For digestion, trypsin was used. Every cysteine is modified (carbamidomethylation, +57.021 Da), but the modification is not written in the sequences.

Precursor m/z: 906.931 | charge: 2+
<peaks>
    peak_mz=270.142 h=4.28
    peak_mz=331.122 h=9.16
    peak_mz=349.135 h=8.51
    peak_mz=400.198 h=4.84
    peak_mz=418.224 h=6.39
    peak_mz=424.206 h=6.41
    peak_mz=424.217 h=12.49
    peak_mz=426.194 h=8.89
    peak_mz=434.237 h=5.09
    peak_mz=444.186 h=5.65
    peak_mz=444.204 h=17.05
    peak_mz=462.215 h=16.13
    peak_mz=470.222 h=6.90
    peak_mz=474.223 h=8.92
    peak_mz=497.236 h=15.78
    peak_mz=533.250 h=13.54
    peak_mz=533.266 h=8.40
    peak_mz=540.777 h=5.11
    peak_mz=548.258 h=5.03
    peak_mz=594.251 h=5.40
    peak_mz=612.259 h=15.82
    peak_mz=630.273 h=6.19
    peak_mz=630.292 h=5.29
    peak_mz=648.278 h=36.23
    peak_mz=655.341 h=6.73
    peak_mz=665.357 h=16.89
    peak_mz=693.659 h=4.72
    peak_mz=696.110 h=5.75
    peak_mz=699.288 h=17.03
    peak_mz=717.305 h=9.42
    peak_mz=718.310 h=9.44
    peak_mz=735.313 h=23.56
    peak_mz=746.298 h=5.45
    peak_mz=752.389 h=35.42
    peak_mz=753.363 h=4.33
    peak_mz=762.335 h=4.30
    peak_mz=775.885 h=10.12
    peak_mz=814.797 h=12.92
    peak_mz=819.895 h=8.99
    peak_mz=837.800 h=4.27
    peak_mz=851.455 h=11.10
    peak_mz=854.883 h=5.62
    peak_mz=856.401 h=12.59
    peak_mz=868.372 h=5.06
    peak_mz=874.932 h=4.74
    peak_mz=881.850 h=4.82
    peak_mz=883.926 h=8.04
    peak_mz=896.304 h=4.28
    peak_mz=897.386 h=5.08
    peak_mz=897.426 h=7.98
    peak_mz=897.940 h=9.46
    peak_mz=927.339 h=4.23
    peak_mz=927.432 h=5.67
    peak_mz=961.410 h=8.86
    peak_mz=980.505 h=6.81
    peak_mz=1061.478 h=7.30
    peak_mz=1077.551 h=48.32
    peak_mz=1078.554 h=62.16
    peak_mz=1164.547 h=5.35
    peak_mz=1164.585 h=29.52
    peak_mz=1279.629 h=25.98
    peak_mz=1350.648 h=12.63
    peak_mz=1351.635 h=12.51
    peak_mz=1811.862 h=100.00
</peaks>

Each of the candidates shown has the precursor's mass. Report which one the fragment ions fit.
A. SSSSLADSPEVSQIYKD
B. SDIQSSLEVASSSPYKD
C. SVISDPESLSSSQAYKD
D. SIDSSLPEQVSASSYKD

Best fit: A
Series b and y, matched ions: 10 for A, 1 for B, 0 for C and 1 for D.

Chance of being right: 99%
Ion assignments: {"331.12": "b4-H2O", "349.14": "b4", "444.20": "b5-H2O", "462.22": "b5", "533.25": "b6", "630.27": "b7-H2O", "648.28": "b7", "717.31": "b8-H2O", "735.31": "b8", "753.36": "y6", "819.90": "y15 2+", "854.88": "y16-NH3 2+", "897.94": "parent-H2O 2+", "961.41": "b10", "1078.55": "y9", "1351.64": "y12"}